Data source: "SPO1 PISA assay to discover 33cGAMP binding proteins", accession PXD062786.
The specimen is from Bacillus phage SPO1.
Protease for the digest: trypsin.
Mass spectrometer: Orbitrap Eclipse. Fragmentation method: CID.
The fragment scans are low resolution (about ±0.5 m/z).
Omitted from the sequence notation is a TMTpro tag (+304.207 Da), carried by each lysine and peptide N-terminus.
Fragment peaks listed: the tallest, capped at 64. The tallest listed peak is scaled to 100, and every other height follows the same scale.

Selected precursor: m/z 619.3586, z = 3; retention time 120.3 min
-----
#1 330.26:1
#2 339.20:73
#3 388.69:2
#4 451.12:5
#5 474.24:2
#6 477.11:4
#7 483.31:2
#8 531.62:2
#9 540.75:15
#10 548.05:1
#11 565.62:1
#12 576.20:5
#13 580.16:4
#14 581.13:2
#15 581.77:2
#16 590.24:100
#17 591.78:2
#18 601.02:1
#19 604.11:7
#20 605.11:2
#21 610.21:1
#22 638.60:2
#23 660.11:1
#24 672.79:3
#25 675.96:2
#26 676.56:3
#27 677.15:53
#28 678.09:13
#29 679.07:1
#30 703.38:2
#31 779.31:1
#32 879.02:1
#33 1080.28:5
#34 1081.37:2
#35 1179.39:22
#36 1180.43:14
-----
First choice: VTVPTYDVPEK (prob. 99%)
Mods: only the fixed ones; Calculated mass: 1855.0588 Da; Error: -2.6 ppm; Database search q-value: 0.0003; From protein: Gp29.2 (29.2, B6V2J1); Protein positions: 77-87; Precursor neutral mass: 1855.054 Da
What each peak is:
- 339.20: y3^2+
- 451.12: y1
- 477.11: a2
- 540.75: b7^2+
- 576.20: a3
- 580.16: y2
- 590.24: b8^2+
- 604.11: b3
- 605.11: b3 isotope
- 676.56: y9^2+
- 677.15: y3
- 678.09: y3 isotope
- 1080.28: b7
- 1081.37: b7 isotope
- 1179.39: b8
- 1180.43: b8 isotope